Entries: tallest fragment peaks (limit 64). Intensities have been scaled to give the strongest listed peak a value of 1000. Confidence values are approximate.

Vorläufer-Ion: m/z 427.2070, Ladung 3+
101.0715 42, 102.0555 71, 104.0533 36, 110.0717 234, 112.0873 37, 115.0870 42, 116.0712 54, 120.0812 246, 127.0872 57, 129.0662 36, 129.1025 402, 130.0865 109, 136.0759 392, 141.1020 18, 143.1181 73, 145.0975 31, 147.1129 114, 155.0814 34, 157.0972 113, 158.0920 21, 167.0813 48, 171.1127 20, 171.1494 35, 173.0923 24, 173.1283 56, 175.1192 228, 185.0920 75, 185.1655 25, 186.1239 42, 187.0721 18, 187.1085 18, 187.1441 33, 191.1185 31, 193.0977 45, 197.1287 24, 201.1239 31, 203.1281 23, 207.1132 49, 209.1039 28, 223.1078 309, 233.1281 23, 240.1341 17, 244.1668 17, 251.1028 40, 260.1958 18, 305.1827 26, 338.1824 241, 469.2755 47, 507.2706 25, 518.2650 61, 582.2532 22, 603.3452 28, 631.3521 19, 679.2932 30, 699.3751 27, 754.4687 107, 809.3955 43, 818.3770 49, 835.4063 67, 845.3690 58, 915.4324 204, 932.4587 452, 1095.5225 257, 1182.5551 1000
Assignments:
ion	m/z
E immonium	102.0555
R-NH3 immonium	112.0873
Y immonium	136.0759
a2	157.0972
y1-NH3	158.0920
b2-H2O	167.0813
y1	175.1192
b2	185.0920
int SY-CO	223.1078
int SY	251.1028
y2	338.1824
y4	582.2532
y6-NH3	818.3770
y6	835.4063
y7-NH3	915.4324
y7	932.4587
y8	1095.5225
y9	1182.5551
Rank 1: PSYPPRDEYR 99%
Explained intensity: 58%; Cleavages seen: 7 of 9; Protein: DNA/RNA-binding protein Alba-like domain-containing protein (Tb04.29M18.710, Q583I9); Position in protein: 2-11; Species: Trypanosoma brucei; Measured neutral mass: 1278.599 Da

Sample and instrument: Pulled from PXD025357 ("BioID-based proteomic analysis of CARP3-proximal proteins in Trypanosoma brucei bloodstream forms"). Source species: Trypanosoma brucei. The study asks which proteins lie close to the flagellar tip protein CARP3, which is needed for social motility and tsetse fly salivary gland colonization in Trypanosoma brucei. Experimental condition: material: cells; time: bloodstream form. Digestion: trypsin. Recorded on Q Exactive. The peak lists were processed by MaxQuant, which moves fragments of known charge to their 1+ m/z.